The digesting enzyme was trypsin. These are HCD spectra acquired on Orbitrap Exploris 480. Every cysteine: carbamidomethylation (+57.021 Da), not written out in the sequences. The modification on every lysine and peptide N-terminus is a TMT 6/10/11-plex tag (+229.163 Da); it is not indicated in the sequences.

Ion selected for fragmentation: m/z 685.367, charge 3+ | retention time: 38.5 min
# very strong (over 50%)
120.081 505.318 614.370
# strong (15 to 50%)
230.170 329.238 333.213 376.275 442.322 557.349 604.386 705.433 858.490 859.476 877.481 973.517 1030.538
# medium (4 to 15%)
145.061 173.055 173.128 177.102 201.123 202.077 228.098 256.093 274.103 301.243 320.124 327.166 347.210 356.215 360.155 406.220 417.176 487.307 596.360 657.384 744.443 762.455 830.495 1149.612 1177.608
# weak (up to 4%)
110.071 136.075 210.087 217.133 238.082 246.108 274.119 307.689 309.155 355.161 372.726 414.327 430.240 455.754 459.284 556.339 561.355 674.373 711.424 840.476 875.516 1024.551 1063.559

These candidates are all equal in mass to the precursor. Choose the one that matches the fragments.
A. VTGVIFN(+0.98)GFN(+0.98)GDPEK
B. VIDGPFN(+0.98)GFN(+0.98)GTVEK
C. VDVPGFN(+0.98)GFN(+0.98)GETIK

B

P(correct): 0.95
Peak labels:
376.275 → y1
505.318 → y2
604.386 → y3
705.433 → y4
762.455 → y5
877.481 → y6
1024.551 → y7
329.238 → b1
442.322 → b2
557.349 → b3
614.370 → b4
711.424 → b5
858.490 → b6
973.517 → b7
1030.538 → b8
1177.608 → b9
487.307 → y2-H2O
744.443 → y5-H2O
372.726 → y5-H2O++
859.476 → y6-H2O
430.240 → y6-H2O++
1063.559 → y8-H2O
596.360 → b4-H2O
840.476 → b6-H2O
301.243 → a1
414.327 → a2
830.495 → a6
1149.612 → a9
145.061 → int. DG-CO
173.055 → int. DG
173.128 → int. TV-CO
201.123 → int. TV
256.093 → int. N(+0.98)GT-H2O
274.103 → int. N(+0.98)GT
320.124 → int. FN(+0.98)G
360.155 → int. PFN(+0.98)
417.176 → int. DGPF
120.081 → immonium F
230.170 → intact tag